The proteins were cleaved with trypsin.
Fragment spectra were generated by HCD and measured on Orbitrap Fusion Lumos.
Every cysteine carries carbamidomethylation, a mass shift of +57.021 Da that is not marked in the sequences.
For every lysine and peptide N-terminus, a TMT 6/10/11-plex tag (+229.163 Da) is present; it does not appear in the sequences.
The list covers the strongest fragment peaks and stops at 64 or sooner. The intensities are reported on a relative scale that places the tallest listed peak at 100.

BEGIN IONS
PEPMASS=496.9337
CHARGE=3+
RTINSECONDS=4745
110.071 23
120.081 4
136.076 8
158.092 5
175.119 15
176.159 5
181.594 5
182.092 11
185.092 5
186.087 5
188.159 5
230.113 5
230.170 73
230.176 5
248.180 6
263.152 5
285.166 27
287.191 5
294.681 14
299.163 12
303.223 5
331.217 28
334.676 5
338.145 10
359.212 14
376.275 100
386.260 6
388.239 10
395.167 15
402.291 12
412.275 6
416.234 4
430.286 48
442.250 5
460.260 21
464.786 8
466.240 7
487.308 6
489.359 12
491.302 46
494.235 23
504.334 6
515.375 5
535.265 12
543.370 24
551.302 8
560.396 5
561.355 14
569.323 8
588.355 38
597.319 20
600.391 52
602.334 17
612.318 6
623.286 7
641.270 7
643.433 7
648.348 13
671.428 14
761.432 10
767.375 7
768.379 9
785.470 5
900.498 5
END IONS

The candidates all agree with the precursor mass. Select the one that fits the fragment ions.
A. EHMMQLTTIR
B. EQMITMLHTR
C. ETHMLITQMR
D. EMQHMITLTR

The answer is C. Matched b and y ions per candidate: 2 for A, 2 for B, 8 for C and 2 for D.

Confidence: very high
Marked peaks:
110.071  H immonium
158.092  y1-17
175.119  y1
230.170  intact tag
299.163  b3^2
331.217  a1
359.212  b1
442.250  b2-18
460.260  b2
535.265  y4
569.323  a3
597.319  b3
648.348  y5
761.432  y6
Probably co-isolated: TVLGANDPDK [z=3] - y1 376.275, b2 430.286, y2 491.302, b3 543.370, y3 588.355, b4 600.391, b5 671.428, b6 785.470, b7 900.498